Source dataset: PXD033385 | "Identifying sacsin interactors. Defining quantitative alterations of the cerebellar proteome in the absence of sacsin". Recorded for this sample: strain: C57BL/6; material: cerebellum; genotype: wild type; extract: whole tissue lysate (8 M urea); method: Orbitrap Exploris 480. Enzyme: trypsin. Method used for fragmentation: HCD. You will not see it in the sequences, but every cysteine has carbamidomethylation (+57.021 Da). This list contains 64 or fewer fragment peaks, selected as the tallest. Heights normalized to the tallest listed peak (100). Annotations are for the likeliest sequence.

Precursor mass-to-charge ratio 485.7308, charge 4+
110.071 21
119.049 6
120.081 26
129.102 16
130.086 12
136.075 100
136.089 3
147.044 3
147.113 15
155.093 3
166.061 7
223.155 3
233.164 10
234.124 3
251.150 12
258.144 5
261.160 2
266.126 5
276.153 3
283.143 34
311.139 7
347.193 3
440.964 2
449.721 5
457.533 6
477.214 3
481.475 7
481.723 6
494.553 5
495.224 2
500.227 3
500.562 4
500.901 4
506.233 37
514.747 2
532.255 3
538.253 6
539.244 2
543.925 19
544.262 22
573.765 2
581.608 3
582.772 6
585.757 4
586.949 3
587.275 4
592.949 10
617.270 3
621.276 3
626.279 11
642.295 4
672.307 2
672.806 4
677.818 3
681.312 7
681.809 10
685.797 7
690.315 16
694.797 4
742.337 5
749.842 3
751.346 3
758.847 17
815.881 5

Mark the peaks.
- y1, 147.113
- y2, 276.153
- y3, 347.193
- y7(2+), 449.721
- y9(2+), 582.772
- y10(2+), 626.279
- y11(2+), 690.315
- y12(2+), 758.847
- y12(3+), 506.233
- y13(3+), 543.925
- y14(3+), 592.949
- b2, 311.139
- y1-18, 129.102
- y1-17, 130.086
- y2-18, 258.144
- y9-18(2+), 573.765
- y11-18(2+), 681.312
- y11-17(2+), 681.809
- y12-18(2+), 749.842
- b5-17, 672.307
- a2, 283.143
- parent-17(4+), 481.475
- LH-28 internal, 223.155
- FL-28 internal, 233.164
- LH internal, 251.150
- FL internal, 261.160
- HQ internal, 266.126
- immonium H, 110.071
- immonium F, 120.081
- immonium Y, 136.075
- parent-17(4+) M+1, 481.723
- y13(3+) M+1, 544.262

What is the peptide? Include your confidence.
YFLHQSHEEREHAEK, probability 99%

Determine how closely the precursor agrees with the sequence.
That is an error of -1.6 ppm, since the calculated m/z is 485.7316.

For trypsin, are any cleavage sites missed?
Yes; the enzyme missed 1, after R10.